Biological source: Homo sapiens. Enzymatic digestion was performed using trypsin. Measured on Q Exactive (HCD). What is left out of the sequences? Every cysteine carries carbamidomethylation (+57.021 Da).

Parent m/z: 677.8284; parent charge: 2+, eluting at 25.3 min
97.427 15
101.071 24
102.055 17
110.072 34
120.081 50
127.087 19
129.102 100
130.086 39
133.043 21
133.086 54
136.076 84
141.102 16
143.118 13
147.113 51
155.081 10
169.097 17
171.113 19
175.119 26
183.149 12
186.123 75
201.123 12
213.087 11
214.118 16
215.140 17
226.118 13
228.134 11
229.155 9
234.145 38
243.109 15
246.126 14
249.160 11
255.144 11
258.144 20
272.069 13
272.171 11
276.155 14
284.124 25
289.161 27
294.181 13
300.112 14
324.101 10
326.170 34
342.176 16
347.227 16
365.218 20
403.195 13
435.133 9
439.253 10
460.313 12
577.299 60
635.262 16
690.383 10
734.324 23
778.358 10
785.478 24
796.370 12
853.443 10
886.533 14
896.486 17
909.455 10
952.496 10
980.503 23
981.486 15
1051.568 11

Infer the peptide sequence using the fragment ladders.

Precursor m/z 677.8284, charge 2+, neutral mass 1353.642 Da.

We read the y series from the C-terminus, starting from water plus a proton (19.018):
y1 147.113: +128.095 = K
y2 294.181: +147.068 = F
y3 365.218: +71.037 = A
y5 577.299: +212.081 = possibly D + P (order not shown)
y6 690.383: +113.084 = L/I
y7 853.443: +163.060 = Y
Step from the last y ion to MH+: 501.21 = a gap (residues unknown)

b-ion ladder, read starting at the N-terminus, from a single proton (1.007):
b2 214.118: +213.111 = possibly G + R, or N + V (order not shown)
b3 342.176: +128.058 = Q
b(n) 778.358: +436.182 = a gap (residues unknown)

From b 342.176, y 853.443 and the neutral mass: 160.04 = C(+57.02)

Sequence with mass gaps: <213.111>QCYL<212.081>AFK. Mass does not tell L from I, so L stands for either.

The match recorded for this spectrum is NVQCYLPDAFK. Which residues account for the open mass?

NV weighs 213.111, for the gap of 213.111.
PD weighs 212.080, for the gap of 212.081.
Its calculated mass is 1353.639 Da, and the precursor gives 1353.642.

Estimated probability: 0.99
Peak annotations:
| m/z | ion |
|---|---|
| 129.102 | y1-H2O |
| 136.076 | immonium Y |
| 186.123 | a2 |
| 577.299 | y5 |
| 147.113 | y1 |
| 120.081 | immonium F |
| 130.086 | y1-NH3 |
| 326.170 | LPD internal |
| 284.124 | PDA internal |
| 101.071 | immonium Q |
| 133.043 | immonium C(cam) |
| 365.218 | y3 |
| 214.118 | b2 |
| 342.176 | b3 |
| 294.181 | y2 |
| 853.443 | y7 |
| 690.383 | y6 |
| 778.358 | b6 |